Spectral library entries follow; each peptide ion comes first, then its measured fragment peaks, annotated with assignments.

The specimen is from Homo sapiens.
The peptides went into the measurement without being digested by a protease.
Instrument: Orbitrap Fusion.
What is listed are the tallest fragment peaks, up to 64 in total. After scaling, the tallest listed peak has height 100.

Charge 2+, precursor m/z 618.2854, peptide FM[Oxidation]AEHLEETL
mz[86.09] = 3 imm. L/I
mz[110.07] = 2 imm. H
mz[120.08] = 4 imm. F
mz[129.10] = 1
mz[132.10] = 2 y1
mz[173.49] = 1
mz[214.09] = 6
mz[215.14] = 1 y2-H2O
mz[233.15] = 3 y2
mz[251.15] = 1
mz[295.11] = 1 b2
mz[338.15] = 2 AEH internal
mz[502.21] = 1 b8++
mz[543.73] = 1 b9-H2O++
mz[578.22] = 2
mz[580.27] = 1
mz[632.25] = 2 b5
mz[681.33] = 1 b6-CH4SO
mz[745.33] = 2 b6
mz[770.05] = 2
mz[776.06] = 1
mz[792.35] = 1
mz[810.37] = 1 b7-CH4SO
mz[874.37] = 4 b7
mz[895.45] = 2
mz[939.41] = 2 b8-CH4SO
mz[941.46] = 2 y8
mz[1003.42] = 9 b8
mz[1086.46] = 1 b9-H2O
mz[1104.46] = 13 b9
mz[1154.44] = 6
mz[1217.55] = 9
mz[1235.56] = 100 precursor
Probability: 0.99

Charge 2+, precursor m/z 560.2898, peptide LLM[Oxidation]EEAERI
mz[84.08] = 2
mz[86.10] = 16 imm. L/I
mz[110.07] = 2
mz[129.10] = 3
mz[136.08] = 3
mz[173.48] = 3
mz[180.10] = 1
mz[197.13] = 1
mz[199.18] = 6 a2
mz[227.18] = 3 b2
mz[288.20] = 2 y2
mz[300.16] = 1
mz[374.21] = 2 b3
mz[402.25] = 1
mz[415.21] = 3
mz[488.29] = 4 y4
mz[494.75] = 3 b8++
mz[503.75] = 2 y8++
mz[516.27] = 1
mz[614.40] = 1
mz[617.33] = 3 y5
mz[633.29] = 2
mz[716.32] = 2
mz[728.37] = 1 y6-H2O
mz[743.45] = 1
mz[746.37] = 9 y6
mz[827.42] = 2
mz[829.41] = 10 y7-CH4SO
mz[893.41] = 21 y7
mz[906.47] = 2
mz[920.00] = 1
mz[1006.49] = 1 y8
mz[1055.57] = 2
mz[1073.48] = 1
mz[1119.58] = 100 precursor
mz[1126.15] = 1
Probability: 0.99

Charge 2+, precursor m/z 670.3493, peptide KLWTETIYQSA
mz[101.07] = 3 imm. Q
mz[110.07] = 2
mz[120.08] = 3
mz[129.10] = 6
mz[136.08] = 19 imm. Y
mz[141.10] = 2
mz[159.08] = 2 y2-H2O
mz[169.13] = 2
mz[171.11] = 3
mz[173.13] = 4
mz[173.48] = 3
mz[173.49] = 3
mz[177.09] = 12 y2
mz[181.10] = 3
mz[185.16] = 3
mz[197.13] = 2 TI-H2O internal
mz[197.16] = 2
mz[201.12] = 3
mz[213.16] = 2
mz[215.14] = 2 TI internal
mz[216.10] = 2 QS internal
mz[261.15] = 2
mz[287.14] = 5 y3-H2O
mz[288.12] = 2 y3-NH3
mz[292.13] = 6 YQ internal
mz[298.18] = 4
mz[305.15] = 4 y3
mz[338.19] = 2
mz[359.03] = 3
mz[361.03] = 4
mz[387.15] = 2
mz[428.27] = 3 b3
mz[431.09] = 3
mz[468.21] = 6 y4
mz[486.26] = 2
mz[491.76] = 7
mz[511.31] = 2 b4-H2O
mz[518.23] = 3 WTET internal
mz[534.25] = 4
mz[581.30] = 2 y5
mz[616.82] = 6 b10-H2O++
mz[658.36] = 4 b5
mz[692.97] = 3
mz[741.39] = 4 b6-H2O
mz[759.40] = 5 b6
mz[782.41] = 4
mz[791.41] = 3
mz[828.46] = 2
mz[844.49] = 3 a7
mz[854.48] = 6 b7-H2O
mz[872.49] = 42 b7
mz[903.41] = 2
mz[928.42] = 12
mz[982.52] = 3
mz[1017.55] = 4 b8-H2O
mz[1035.55] = 25 b8
mz[1041.50] = 7
mz[1083.59] = 9
mz[1094.57] = 4
mz[1163.61] = 49 b9
mz[1250.64] = 27 b10
mz[1321.68] = 37
mz[1338.68] = 69
mz[1339.68] = 100 precursor
Probability: 0.99

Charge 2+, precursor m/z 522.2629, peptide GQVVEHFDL
mz[84.04] = 5 imm. E-H2O
mz[84.08] = 3
mz[86.10] = 32 imm. L/I
mz[110.07] = 22 imm. H
mz[120.08] = 6 imm. F
mz[129.07] = 7
mz[129.10] = 5
mz[132.10] = 8 y1
mz[141.07] = 3
mz[152.03] = 5
mz[159.09] = 7
mz[169.06] = 15 b2-NH3
mz[183.11] = 5
mz[185.16] = 25
mz[186.09] = 41 b2
mz[213.16] = 16
mz[221.10] = 3
mz[228.13] = 3 QV internal
mz[229.12] = 4 y2-H2O
mz[240.13] = 4
mz[247.13] = 4 y2
mz[249.10] = 5 EH-H2O internal
mz[257.14] = 4 HF-CO internal
mz[267.11] = 9 EH internal
mz[285.14] = 6 HF internal
mz[285.16] = 12 b3
mz[302.06] = 3
mz[366.18] = 7 VEH internal
mz[399.27] = 7
mz[400.16] = 4 HFD internal
mz[411.16] = 2
mz[414.18] = 4 EHF internal
mz[429.17] = 5
mz[465.25] = 4 VVEH internal
mz[506.11] = 2
mz[513.25] = 6 precursor-H2O++
mz[529.20] = 3 EHFD internal
mz[531.26] = 11 y4
mz[599.12] = 4
mz[601.11] = 5
mz[612.31] = 3
mz[620.27] = 4
mz[628.27] = 6
mz[642.29] = 3 y5-H2O
mz[643.31] = 6
mz[660.30] = 13 y5
mz[684.26] = 8
mz[727.34] = 7
mz[759.37] = 39 y6
mz[767.33] = 11
mz[797.40] = 3 b7
mz[797.49] = 6
mz[816.48] = 9
mz[829.38] = 8
mz[830.39] = 37
mz[831.33] = 19
mz[858.44] = 52 y7
mz[912.42] = 18 b8
mz[943.47] = 4
mz[968.49] = 3
mz[1021.38] = 4
mz[1026.49] = 17
mz[1043.52] = 100 precursor
mz[1043.61] = 8
Probability: 0.99

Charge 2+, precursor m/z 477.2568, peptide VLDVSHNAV
mz[84.04] = 4
mz[84.08] = 8
mz[86.10] = 44 imm. L/I
mz[110.07] = 27 imm. H
mz[118.09] = 6 y1
mz[129.10] = 9
mz[132.10] = 3
mz[136.08] = 6
mz[157.13] = 4
mz[169.13] = 4
mz[173.48] = 17
mz[185.16] = 43 a2
mz[187.11] = 4 VS internal
mz[189.12] = 16 y2
mz[197.10] = 3 SH-CO internal
mz[213.16] = 25 b2
mz[225.10] = 6 SH internal
mz[230.08] = 4
mz[252.11] = 6 HN internal
mz[266.03] = 3
mz[284.05] = 6
mz[311.10] = 3
mz[312.04] = 25
mz[328.19] = 6 b3
mz[339.14] = 3 SHN internal
mz[358.62] = 3
mz[369.17] = 4
mz[376.72] = 4
mz[383.17] = 11
mz[400.07] = 6
mz[408.15] = 3
mz[410.18] = 4 SHNA internal
mz[412.82] = 3
mz[418.72] = 4 b8++
mz[421.18] = 4
mz[432.70] = 23
mz[439.19] = 4 DVSH internal
mz[440.23] = 3 y4
mz[445.60] = 3
mz[455.52] = 5
mz[455.85] = 4
mz[468.74] = 4 precursor-NH3++
mz[527.26] = 11 y5
mz[551.19] = 4
mz[553.24] = 12
mz[556.24] = 3
mz[569.20] = 8
mz[574.29] = 4
mz[593.34] = 6
mz[624.27] = 13
mz[626.33] = 9 y6
mz[649.72] = 4
mz[724.33] = 6 y7-NH3
mz[741.35] = 96 y7
mz[747.32] = 6
mz[748.30] = 8
mz[765.32] = 58
mz[836.43] = 10 b8
mz[837.42] = 8 y8-NH3
mz[854.44] = 18 y8
mz[895.80] = 5
mz[931.99] = 4
mz[953.50] = 100 precursor
mz[953.58] = 15
Probability: 0.99